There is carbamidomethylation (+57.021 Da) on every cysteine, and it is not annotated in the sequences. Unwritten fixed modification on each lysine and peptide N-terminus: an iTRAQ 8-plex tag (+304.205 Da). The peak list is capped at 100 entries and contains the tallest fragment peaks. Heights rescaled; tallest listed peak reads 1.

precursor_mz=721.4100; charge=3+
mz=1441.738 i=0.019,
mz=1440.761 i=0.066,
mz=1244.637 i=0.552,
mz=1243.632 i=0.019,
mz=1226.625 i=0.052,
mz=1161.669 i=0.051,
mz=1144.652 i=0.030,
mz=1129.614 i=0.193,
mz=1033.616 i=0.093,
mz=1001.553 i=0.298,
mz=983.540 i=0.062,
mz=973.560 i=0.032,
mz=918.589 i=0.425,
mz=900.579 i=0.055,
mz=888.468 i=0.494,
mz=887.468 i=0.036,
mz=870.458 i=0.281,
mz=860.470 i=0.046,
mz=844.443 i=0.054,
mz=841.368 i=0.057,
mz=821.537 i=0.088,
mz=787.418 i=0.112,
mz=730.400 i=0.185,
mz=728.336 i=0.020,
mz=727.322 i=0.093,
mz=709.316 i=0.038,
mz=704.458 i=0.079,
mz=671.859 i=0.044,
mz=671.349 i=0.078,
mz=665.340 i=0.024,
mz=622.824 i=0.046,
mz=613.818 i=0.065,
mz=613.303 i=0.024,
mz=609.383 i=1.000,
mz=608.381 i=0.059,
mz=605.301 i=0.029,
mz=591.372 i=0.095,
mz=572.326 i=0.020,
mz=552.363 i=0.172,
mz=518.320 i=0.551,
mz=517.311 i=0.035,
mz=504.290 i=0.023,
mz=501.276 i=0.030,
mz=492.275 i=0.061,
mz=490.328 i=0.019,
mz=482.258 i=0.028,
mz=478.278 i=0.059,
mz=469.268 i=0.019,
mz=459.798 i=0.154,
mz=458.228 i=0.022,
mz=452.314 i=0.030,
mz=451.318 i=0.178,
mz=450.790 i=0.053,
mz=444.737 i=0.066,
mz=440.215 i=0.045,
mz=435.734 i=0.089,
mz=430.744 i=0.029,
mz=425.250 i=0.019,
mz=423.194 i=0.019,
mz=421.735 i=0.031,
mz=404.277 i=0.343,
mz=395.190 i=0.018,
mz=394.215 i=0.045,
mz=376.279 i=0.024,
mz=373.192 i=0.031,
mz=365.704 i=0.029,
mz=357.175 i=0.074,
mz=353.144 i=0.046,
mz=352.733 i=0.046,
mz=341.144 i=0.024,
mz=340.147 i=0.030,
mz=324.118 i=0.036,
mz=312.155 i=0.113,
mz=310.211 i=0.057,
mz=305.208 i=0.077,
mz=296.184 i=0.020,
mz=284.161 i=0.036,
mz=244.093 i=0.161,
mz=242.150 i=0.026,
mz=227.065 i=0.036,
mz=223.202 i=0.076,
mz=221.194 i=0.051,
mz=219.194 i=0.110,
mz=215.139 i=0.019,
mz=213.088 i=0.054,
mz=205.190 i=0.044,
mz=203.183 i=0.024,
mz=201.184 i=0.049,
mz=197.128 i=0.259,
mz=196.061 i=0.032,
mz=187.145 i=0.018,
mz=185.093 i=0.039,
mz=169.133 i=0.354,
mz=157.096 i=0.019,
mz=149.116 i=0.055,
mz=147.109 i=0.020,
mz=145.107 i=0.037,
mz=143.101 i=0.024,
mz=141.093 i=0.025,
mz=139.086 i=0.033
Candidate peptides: {"VNPDGTIQDPVLGTK": "firm, 99%"}
Modifications: only the fixed ones | Formula: C81[13C]14H160N24[15N]2O30 | Calculated monoisotopic mass: 2161.2204 Da | Precursor error: -5.7 ppm | Matched intensity: 76% | Cleavages seen: 13 of 14 | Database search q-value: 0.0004 | Protein's organism: Phaeodactylum tricornutum | Neutral mass: 2161.208 Da
Explained peaks:
* 609.38 = y3
* 1244.64 = b9
* 518.32 = b2
* 888.47 = b6
* 918.59 = y6
* 169.13 = int. PV-CO
* 404.28 = b1
* 1001.55 = b7
* 870.46 = b6-H2O
* 197.13 = int. PV
* 1129.61 = b8
* 730.40 = b4
* 451.32 = y1
* 552.36 = y2
* 244.09 = int. QD
* 459.80 = y6^2
* 312.16 = int. DPV
* 787.42 = b5
* 591.37 = y3-H2O
* 1033.62 = y7
* 821.54 = y5
* 704.46 = y4-H2O
* 357.18 = int. IQD
* 1440.76 = b11
* 983.54 = b7-H2O
* 310.21 = int. PVL
* 900.58 = y6-H2O
* 213.09 = int. PD
* 450.79 = y6-H2O^2
* 1226.63 = b9-H2O
* 1161.67 = y8
* 860.47 = a6
* 352.73 = y4-H2O^2
* 440.22 = int. QDPV
* 185.09 = int. PD-CO
* 517.31 = y7^2
* 973.56 = a7
* 1144.65 = y8-NH3
* 242.15 = int. IQ
* 341.14 = int. QDP
* 490.33 = a2
* 215.14 = int. TI
* 187.15 = int. TI-CO

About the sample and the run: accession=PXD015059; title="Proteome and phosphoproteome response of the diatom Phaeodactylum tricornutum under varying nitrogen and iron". Sample from Phaeodactylum tricornutum. The sample: material: cells. Proteolysis: trypsin. Mass spectrometer used: LTQ Orbitrap Velos.